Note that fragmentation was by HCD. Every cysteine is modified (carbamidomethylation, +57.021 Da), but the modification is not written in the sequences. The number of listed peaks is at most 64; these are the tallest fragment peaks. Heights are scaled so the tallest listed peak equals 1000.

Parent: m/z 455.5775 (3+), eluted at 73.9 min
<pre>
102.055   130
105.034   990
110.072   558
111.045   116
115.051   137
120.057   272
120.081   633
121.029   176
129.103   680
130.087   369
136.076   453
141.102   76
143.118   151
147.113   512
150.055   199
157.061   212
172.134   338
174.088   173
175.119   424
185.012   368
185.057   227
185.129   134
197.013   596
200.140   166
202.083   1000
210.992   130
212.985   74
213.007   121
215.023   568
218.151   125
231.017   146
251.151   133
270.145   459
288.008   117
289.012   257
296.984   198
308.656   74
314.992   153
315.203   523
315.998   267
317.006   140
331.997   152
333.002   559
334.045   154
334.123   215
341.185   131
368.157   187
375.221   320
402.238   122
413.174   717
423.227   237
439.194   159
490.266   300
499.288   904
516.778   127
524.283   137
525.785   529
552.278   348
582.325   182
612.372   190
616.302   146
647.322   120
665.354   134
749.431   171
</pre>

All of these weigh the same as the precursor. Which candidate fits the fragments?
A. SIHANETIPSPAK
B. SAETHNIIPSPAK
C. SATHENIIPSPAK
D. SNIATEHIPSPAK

D. Tally of matched b and y ions: 6 for A, 6 for B, 6 for C and 13 for D.

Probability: 99%
Labelled peaks: 147.11 y1, 218.15 y2, 315.20 y3, 402.24 y4, 499.29 y5, 612.37 y6, 749.43 y7, 375.22 y7++, 490.27 y9++, 525.79 y10++, 582.33 y11++, 202.08 b2, 616.30 b6, 129.10 y1-H2O, 130.09 y1-NH3, 200.14 y2-H2O, 516.78 y10-H2O++, 185.06 b2-NH3, 174.09 a2, 368.16 internal TEH, 439.19 internal ATEH, 102.06 imm. E, 110.07 imm. H